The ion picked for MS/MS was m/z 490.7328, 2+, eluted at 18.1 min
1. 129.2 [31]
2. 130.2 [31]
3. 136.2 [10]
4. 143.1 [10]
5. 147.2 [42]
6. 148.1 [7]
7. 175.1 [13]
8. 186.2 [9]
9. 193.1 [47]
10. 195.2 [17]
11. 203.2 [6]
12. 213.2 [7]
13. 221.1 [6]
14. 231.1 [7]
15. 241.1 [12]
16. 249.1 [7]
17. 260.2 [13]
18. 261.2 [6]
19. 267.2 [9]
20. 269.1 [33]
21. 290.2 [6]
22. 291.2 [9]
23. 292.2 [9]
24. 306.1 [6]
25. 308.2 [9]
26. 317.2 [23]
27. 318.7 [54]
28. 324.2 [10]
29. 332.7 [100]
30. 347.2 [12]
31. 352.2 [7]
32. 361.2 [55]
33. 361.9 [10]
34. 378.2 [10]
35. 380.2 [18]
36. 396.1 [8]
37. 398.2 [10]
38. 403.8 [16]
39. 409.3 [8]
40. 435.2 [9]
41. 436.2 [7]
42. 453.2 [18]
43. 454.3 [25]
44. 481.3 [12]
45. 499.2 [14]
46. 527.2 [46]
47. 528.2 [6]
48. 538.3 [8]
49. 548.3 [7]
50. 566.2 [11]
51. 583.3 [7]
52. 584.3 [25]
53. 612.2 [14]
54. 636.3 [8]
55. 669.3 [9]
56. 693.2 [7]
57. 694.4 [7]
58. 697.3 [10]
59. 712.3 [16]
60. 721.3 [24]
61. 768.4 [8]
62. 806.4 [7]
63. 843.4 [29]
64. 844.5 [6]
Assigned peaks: 147.2 [y1 +K]; 260.2 [y2 +I]; 317.2 [y3 +G]; 454.3 [y4 +H]; 583.3 [y5 +E]; 712.3 [y6 +E]; 843.4 [y7 +M]; 269.1 [b2 +HM]; 398.2 [b3 +E]; 527.2 [b4 +E]; 332.7 [b5^2 +H]; 721.3 [b6 +G]; 361.2 [b6^2]; 694.4 [y6-H2O]; 380.2 [b3-H2O]; 241.1 [a2]; 499.2 [a4]; 636.3 [a5]; 693.2 [a6]; 806.4 [a7]; 528.2 [b4 isotope]; 844.5 [y7 isotope]
Best hit: HMEEHGIK (0.99)
Modifications: none
Chemical formula: C41H65N13O13S
Mass error: -3.6 ppm
Neutral mass: 979.451 Da
Peptide ends: one end was not made by the enzyme
Order not fixed by the main ion series: none

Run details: Organism: Homo sapiens. Recorded for this sample: run type: fraction series; strain: HCCLM3; material: cultured cells; health: hepatocellular carcinoma; medium: DMEM with 10% fetal bovine serum; extract: whole-cell lysate tryptic peptides, high-pH reversed-phase fractionated; fraction: 1. The digestion used trypsin. Instrument = Q Exactive HF; fragmentation = HCD. Low-resolution MS/MS; allow 0.5 m/z on fragment masses.